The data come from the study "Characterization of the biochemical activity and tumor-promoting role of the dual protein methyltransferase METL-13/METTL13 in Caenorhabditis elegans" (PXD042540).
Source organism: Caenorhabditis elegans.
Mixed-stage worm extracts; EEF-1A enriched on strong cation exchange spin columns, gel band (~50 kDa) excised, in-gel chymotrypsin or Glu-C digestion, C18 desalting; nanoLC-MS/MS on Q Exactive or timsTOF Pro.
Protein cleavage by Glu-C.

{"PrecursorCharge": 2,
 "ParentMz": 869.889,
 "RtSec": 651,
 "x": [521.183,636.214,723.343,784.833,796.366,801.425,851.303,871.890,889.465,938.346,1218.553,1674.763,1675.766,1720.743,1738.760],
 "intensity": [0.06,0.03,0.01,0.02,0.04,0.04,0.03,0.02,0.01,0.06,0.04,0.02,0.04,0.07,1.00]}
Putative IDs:
1. VAQGM(ox)KAVSTNDPEM(ox)E (high)
Formula: C69H115N19O29S2
Theoretical neutral mass: 1737.7550 Da
Share of listed intensity explained: 89%
Bonds covered: 6 of 15
From protein: Uncharacterized protein F54F2.9 (F54F2.9, P34454)
Fragment matches: 521.183 is y_4, 636.214 is y_5, 784.833 is y_14++, 796.366 is b_15++, 801.425 is b_8, 851.303 is y_7, 938.346 is y_8, 1218.553 is y_11-H2O, 1738.760 is parent